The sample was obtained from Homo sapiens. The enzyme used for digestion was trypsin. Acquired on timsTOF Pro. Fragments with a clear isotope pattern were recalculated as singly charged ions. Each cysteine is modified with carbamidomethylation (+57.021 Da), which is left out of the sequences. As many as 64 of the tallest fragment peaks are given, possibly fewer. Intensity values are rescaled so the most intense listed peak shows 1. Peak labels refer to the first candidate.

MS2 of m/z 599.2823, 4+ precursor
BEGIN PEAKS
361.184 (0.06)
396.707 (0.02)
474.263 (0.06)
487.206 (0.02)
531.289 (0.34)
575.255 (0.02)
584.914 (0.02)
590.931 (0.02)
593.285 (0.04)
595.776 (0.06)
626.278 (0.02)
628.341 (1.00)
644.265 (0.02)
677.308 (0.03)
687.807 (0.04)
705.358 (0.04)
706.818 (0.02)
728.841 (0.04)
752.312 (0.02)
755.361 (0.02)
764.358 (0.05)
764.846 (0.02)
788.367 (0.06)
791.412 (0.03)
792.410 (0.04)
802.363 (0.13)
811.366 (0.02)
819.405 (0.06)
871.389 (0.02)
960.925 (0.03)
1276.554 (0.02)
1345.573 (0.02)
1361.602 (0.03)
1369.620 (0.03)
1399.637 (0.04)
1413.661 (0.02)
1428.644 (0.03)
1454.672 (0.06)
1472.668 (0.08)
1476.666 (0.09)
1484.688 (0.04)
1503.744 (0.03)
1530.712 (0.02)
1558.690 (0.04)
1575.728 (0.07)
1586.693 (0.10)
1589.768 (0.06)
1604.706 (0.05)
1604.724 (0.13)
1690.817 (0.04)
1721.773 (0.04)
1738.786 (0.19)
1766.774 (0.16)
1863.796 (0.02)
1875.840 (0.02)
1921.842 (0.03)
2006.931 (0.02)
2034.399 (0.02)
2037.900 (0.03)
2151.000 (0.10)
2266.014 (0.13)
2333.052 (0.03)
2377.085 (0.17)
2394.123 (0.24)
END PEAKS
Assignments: -
Candidate peptides: none found
Measured neutral mass: 2393.100 Da